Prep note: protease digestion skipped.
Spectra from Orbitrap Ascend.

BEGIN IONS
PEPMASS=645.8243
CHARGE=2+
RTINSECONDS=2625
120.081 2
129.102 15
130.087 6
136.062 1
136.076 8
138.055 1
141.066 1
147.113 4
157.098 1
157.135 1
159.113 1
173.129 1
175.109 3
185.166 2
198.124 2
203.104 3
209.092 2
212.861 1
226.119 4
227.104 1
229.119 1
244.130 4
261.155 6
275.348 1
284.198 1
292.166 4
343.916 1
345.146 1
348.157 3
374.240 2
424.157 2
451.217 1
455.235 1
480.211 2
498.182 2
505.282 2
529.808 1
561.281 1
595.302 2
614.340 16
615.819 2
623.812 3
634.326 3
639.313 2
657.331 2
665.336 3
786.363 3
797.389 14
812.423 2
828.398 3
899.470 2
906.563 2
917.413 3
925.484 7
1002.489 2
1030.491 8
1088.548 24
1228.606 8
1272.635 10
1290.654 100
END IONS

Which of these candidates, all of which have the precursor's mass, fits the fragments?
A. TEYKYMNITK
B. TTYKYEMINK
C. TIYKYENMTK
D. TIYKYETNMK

Which one? B, TTYKYEMINK.

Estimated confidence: 0.99
Assignments: y1-H2O (129.102), y1-NH3 (130.087), imm Y (136.076), y1 (147.113), a2 (175.109), b2 (203.104), y2-NH3 (244.130), y2 (261.155), b3-H2O (348.157), y3 (374.240), YEM internal (424.157), y4 (505.282), y9++ (595.302), y5 (634.326), b5-H2O (639.313), b5 (657.331), b6 (786.363), y6 (797.389), b7 (917.413), y7 (925.484), b8 (1030.491), y8 (1088.548)